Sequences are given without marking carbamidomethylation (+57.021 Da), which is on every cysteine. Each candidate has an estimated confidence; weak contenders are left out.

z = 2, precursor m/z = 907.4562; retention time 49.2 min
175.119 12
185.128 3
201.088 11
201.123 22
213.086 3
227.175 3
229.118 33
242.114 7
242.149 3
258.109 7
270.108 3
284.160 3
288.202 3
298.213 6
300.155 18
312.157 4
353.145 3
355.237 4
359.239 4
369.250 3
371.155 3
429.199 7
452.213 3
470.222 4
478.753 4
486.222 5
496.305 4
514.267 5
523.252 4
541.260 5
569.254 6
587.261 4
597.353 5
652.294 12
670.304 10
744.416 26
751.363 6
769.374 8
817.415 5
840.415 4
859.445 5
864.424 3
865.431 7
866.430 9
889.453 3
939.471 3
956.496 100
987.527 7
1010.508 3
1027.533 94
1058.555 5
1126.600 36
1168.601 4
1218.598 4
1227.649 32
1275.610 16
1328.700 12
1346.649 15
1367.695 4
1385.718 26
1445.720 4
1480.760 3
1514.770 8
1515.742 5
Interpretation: DLAEGTTVAPDFTHALR [0.99]
Mods: none
Calculated mass: 1812.9006 Da
Error: -1.5 ppm
Explained intensity: 76%
From protein: Oxidoreductase (FRAAL3015, Q0RLE5)
Protein positions: 340-356
Taxon: Frankia alni
Residues whose order the peaks leave open: D1-L2
Fragment ions:
  175.119 y(1)
  185.128 internal LA
  201.088 internal AE
  201.123 a(2)
  213.086 internal PD
  229.118 b(2)
  258.109 internal AEG
  288.202 y(2)
  300.155 b(3)
  359.239 y(3)
  429.199 b(4)
  478.753 y(8) 2+
  486.222 b(5)
  496.305 y(4)
  514.267 y(9) 2+
  569.254 b(6)-H2O
  587.261 b(6)
  597.353 y(5)
  670.304 b(7)-H2O
  744.416 y(6)
  769.374 b(8)-H2O
  840.415 b(9)-H2O
  859.445 y(7)
  939.471 y(8)-NH3
  956.496 y(8)
  1010.508 y(9)-NH3
  1027.533 y(9)
  1126.600 y(10)
  1227.649 y(11)
  1328.700 y(12)
  1367.695 y(13)-H2O
  1385.718 y(13)
  1514.770 y(14)

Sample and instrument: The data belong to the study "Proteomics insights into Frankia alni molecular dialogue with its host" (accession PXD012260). Source organism: Frankia alni ACN14a. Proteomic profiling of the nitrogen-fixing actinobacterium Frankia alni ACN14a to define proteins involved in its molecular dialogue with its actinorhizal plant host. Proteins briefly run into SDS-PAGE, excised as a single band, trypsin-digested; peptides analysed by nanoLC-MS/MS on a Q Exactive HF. Sample details: strain: ACN14a. The protein sample was treated with trypsin for digestion.